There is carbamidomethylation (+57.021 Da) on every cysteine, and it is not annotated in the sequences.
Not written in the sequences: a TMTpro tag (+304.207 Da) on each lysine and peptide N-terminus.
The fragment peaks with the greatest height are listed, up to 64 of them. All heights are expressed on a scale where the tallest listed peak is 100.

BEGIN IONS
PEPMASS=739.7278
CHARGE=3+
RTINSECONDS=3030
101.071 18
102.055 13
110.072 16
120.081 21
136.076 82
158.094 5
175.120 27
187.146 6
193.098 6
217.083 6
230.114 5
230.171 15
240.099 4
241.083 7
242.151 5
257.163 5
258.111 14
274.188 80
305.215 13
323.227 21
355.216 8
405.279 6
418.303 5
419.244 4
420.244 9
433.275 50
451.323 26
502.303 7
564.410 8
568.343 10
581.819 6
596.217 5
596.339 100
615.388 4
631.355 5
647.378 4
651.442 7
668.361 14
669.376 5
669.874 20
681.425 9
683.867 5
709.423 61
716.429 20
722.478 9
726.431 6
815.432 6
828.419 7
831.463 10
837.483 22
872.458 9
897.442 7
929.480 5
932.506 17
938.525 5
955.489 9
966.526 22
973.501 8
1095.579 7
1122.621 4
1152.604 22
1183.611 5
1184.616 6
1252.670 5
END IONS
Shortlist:
* QYLQEVGYTDTILDVR: highly likely
Modifications: only the fixed ones
Source protein: Striatin-3 (Strn3, Q9ERG2)
Species: Mus musculus
Neutral mass: 2216.162 Da
Residues the ladder does not order: L13-D14
Ions assigned: 175.120 y(1); 274.188 y(2); 502.303 y(4); 615.388 y(5); 716.429 y(6); 831.463 y(7); 932.506 y(8); 1095.579 y(9); 1152.604 y(10); 433.275 b(1); 596.339 b(2); 709.423 b(3); 837.483 b(4); 966.526 b(5); 1122.621 b(7); 158.094 y(1)-NH3; 257.163 y(2)-NH3; 405.279 a(1); 568.343 a(2); 681.425 a(3); 938.525 a(5); 217.083 int. TD; 230.114 int. QE-CO; 240.099 int. QE-H2O; 242.151 int. LQ; 258.111 int. QE; 101.071 immonium Q; 102.055 immonium E; 136.076 immonium Y; 305.215 whole tag

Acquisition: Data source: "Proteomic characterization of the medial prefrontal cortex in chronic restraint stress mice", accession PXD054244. The sample was sourced from Mus musculus. Recorded for this sample: material: medial prefrontal cortex. Enzyme used for proteolysis: trypsin. Instrument | Orbitrap Fusion Lumos.